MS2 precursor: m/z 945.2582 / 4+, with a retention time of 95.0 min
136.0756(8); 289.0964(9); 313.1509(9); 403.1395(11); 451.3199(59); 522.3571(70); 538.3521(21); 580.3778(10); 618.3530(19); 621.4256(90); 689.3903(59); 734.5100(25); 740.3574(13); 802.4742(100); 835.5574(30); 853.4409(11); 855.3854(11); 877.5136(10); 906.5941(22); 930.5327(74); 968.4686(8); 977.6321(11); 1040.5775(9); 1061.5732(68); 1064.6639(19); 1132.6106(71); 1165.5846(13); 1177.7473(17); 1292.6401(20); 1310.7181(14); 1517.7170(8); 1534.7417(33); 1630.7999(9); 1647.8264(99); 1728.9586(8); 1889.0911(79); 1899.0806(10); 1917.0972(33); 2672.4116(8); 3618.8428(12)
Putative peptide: [TMTpro]-ANQAIQMAC[Carbamidomethyl]QNLVDPGSSPSQVLSAATIVAK[TMTpro] [99%]
Calculated monoisotopic mass: 3777.0050 Da; Precursor error: -0.4 ppm; Matched intensity: 82%; Backbone bonds with an ion: 19 of 30; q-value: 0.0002; Neutral mass: 3777.004 Da; Order not shown by the fragments: A1-Q3, Q10-N11, V13-D14, P15-V22
Peak labels:
int C[Carbamidomethyl]Q 289.0964
int PSQ 313.1509
int C[Carbamidomethyl]QN 403.1395
y1 451.3199
y2 522.3571
y9-H2O++ 580.3778
b3 618.3530
y3 621.4256
b4 689.3903
y4 734.5100
b5 802.4742
y5 835.5574
y6 906.5941
b6 930.5327
y7 977.6321
b7 1061.5732
y8 1064.6639
b8 1132.6106
y9 1177.7473
b9 1292.6401
b11-NH3 1517.7170
b11 1534.7417
b12-NH3 1630.7999
b12 1647.8264
y17-H2O 1899.0806
y17 1917.0972

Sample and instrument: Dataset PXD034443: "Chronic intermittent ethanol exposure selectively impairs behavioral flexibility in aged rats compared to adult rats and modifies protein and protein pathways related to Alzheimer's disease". The sample derives from Rattus norvegicus. Recorded for this sample: material: hippocampus; time: aged (70 weeks old at start); tmt mix: ethanol gavage and water gavage rats; fraction: 10. Enzyme used for proteolysis: trypsin. Instrument used: Q Exactive HF.